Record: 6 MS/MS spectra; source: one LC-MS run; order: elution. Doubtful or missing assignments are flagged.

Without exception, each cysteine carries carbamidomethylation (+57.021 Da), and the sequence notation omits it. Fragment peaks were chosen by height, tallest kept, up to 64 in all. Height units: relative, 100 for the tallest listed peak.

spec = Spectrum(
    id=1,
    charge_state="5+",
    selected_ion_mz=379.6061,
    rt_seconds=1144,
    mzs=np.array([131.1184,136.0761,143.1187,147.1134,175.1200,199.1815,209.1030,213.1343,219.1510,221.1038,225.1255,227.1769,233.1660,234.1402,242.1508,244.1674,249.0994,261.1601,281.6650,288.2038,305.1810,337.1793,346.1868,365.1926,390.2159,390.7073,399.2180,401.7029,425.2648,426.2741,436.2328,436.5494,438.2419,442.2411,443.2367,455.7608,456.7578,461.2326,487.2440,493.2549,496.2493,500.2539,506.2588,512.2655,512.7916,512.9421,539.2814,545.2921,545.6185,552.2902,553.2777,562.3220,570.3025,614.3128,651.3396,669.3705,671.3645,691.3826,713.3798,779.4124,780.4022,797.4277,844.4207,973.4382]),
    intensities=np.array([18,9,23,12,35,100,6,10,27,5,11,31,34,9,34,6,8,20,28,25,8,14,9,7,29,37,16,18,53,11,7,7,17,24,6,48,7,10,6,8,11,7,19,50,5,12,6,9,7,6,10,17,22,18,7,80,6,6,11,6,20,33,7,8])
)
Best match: IFVGGIK[Methyl]EDTEEHHLR
Certainty: speculative
Competing matches: LFVGGIK[Methyl]EDTEEHHLR [speculative]; IFVGGIKE[Methyl]DTEEHHLR [speculative]; IFVGGIKED[Methyl]TEEHHLR [speculative]
Identified fragments under the best match:
* 425.2648 = y3
* 512.2655 = y13 3+
* 175.1200 = y1
* 233.1660 = a2
* 281.6650 = y4 2+
* 288.2038 = y2
* 261.1601 = b2
* 401.7029 = y6-H2O 2+
* 562.3220 = y4
* 337.1793 = y5-H2O 2+
* 213.1343 = y3 2+
* 461.2326 = y7 2+
* 545.2921 = y14 3+
* 346.1868 = y5 2+
* 493.2549 = y12 3+
* 436.5494 = y10 3+

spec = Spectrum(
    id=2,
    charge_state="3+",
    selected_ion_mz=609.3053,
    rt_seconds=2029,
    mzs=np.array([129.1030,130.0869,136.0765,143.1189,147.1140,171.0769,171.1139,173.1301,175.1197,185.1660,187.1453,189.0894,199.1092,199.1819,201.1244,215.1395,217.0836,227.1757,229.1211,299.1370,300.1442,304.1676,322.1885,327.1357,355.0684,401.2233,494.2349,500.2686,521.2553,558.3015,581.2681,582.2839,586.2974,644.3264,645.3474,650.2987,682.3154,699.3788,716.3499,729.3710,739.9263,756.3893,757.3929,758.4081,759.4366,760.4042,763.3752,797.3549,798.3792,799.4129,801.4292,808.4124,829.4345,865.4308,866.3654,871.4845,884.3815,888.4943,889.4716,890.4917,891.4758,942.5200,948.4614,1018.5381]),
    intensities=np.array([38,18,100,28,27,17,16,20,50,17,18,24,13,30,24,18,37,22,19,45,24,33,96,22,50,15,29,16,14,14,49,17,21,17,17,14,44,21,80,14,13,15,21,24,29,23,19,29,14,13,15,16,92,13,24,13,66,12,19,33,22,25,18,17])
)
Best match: TDLEK[Methyl]DIISDTSGDFR
Certainty: tentative
Competing matches: TDLE[Methyl]KDIISDTSGDFR [speculative]; TDLEKD[Methyl]IISDTSGDFR [speculative]
Positional isomers that this scan does not fully resolve.
Identified fragments under the best match:
* 322.1885 = y2
* 829.4345 = b7
* 716.3499 = b6
* 884.3815 = y8
* 175.1197 = y1
* 581.2681 = y5
* 682.3154 = y6
* 217.0836 = b2
* 494.2349 = y4
* 797.3549 = y7
* 942.5200 = b8
* 866.3654 = y8-H2O
* 189.0894 = a2

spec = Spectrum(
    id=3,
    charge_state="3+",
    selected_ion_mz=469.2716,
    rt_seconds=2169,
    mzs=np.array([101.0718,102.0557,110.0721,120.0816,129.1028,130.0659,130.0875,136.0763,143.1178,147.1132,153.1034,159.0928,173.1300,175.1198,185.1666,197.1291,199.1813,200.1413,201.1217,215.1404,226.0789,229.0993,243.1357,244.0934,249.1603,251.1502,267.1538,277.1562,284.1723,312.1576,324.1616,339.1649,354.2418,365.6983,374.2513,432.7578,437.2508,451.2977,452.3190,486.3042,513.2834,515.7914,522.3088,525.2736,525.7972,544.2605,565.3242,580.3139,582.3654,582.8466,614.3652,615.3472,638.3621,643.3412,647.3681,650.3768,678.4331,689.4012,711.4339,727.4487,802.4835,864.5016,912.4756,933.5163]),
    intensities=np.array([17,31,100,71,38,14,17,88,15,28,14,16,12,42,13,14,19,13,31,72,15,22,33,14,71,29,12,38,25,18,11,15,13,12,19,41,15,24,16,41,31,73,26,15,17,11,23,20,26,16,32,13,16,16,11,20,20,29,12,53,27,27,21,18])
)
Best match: YIVPMLTVDGK[Methyl]R
Certainty: good
Competing matches: nothing close
Modifications: methylation on K11
Matched intensity: 25%
From protein: Aldo-keto reductase family 1 member A1 (AKR1A1, P14550)
Identified fragments:
* 136.0763 = Imm-Y
* 515.7914 = y9 2+
* 249.1603 = a2
* 175.1198 = y1
* 277.1562 = b2
* 689.4012 = y6
* 802.4835 = y7
* 565.3242 = y10 2+
* 374.2513 = y3
* 933.5163 = y8

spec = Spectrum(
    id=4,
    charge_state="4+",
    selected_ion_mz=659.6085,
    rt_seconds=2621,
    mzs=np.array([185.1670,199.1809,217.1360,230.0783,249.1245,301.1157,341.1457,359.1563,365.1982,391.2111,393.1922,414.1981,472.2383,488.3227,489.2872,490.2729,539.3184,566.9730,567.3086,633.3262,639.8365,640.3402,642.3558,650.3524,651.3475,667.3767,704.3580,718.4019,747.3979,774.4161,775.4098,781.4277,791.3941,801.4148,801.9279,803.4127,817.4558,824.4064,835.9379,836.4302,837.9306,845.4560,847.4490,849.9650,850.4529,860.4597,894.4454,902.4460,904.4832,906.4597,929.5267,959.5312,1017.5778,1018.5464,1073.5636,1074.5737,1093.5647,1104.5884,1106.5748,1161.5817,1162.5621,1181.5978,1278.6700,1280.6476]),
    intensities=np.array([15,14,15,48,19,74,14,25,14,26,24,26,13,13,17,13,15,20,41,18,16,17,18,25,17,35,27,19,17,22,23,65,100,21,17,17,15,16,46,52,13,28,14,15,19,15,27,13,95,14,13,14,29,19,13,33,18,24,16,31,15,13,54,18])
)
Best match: K[Methyl]PADLQNLAPGTHPPFITFNSEVK
Certainty: speculative
Competing matches: KPAD[Methyl]LQNLAPGTHPPFITFNSEVK [speculative]
Positional isomers that this scan does not fully resolve.
Identified fragments under the best match:
* 781.4277 = b7
* 1278.6700 = y11
* 835.9379 = y15 2+
* 667.3767 = b6
* 391.2111 = b7 2+
* 650.3524 = b6-NH3
* 566.9730 = b16 3+
* 640.3402 = y11 2+ M+1
* 639.8365 = y11 2+
* 824.4064 = y7
* 849.9650 = b16 2+
* 539.3184 = b5
* 1181.5978 = y10

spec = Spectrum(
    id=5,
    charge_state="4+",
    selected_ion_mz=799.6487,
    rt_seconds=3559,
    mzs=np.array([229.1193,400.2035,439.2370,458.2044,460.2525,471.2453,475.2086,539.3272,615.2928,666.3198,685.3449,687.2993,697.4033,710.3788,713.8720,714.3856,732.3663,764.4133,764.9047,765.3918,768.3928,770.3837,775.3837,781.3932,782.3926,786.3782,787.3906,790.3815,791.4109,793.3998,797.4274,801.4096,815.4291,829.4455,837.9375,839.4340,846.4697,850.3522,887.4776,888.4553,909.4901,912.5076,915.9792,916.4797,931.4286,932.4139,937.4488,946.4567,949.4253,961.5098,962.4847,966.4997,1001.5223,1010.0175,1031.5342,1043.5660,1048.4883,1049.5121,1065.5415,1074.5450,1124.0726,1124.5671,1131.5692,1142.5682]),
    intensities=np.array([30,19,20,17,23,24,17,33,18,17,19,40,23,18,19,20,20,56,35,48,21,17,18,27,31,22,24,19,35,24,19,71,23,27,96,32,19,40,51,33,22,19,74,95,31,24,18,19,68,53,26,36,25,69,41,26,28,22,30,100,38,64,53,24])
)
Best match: WGDAGAEYVVESTGVFTTME[Methyl]K[Methyl]AGAHLQGGAK
Certainty: speculative
Competing matches: nothing close
Identified fragments:
* 1074.5450 = y21 2+
* 837.9375 = y16 2+
* 916.4797 = y18 2+ M+1
* 915.9792 = y18 2+
* 1010.0175 = y20 2+
* 1124.5671 = y22 2+ M+1
* 764.4133 = y15 2+
* 887.4776 = y17 2+
* 850.3522 = b8
* 1124.0726 = y22 2+
* 966.4997 = y19 2+
* 1065.5415 = y21-H2O 2+
* 1048.4883 = b10
* 1001.5223 = y20-NH3 2+
* 460.2525 = y5
* 909.4901 = y10
* 713.8720 = y14 2+

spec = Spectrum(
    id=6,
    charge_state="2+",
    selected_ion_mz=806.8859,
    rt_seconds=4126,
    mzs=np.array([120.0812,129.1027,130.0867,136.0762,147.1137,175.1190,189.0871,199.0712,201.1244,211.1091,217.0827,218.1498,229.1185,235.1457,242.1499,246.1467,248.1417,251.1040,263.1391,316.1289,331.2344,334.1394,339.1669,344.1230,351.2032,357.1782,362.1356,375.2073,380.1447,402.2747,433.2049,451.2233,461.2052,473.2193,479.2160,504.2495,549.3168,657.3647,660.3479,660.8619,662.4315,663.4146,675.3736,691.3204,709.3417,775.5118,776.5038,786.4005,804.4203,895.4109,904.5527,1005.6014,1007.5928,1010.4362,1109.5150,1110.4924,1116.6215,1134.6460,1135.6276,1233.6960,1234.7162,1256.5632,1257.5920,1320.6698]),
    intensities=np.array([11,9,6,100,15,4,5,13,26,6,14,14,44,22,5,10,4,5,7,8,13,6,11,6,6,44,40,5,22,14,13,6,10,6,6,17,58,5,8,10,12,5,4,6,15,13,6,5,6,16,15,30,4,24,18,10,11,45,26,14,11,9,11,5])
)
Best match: [Formyl]-SIQFVDWCPTGFK
Certainty: good
Competing matches: nothing close
Modifications: formylation on the N-terminus
Matched intensity: 30%
Identified fragments:
* 357.1782 = b3
* 229.1185 = b2
* 201.1244 = a2
* 1010.4362 = y8
* 1109.5150 = y9
* 504.2495 = b4
* 895.4109 = y7
* 147.1137 = y1
* 709.3417 = y6
* 339.1669 = b3-H2O
* 120.0812 = Imm-F
* 1256.5632 = y10
* 129.1027 = y1-H2O
* 211.1091 = b2-H2O
* 130.0867 = y1-NH3
* 351.2032 = y3
* 691.3204 = y6-H2O

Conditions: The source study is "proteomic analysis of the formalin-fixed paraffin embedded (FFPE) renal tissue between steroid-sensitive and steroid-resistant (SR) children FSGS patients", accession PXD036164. Taxonomy: Homo sapiens. The sample: material: kidney biopsy, formalin-fixed paraffin-embedded; clinical group: focal segmental glomerulosclerosis (children). The peptides come from proteins digested with trypsin. Measured on Q Exactive HF (HCD).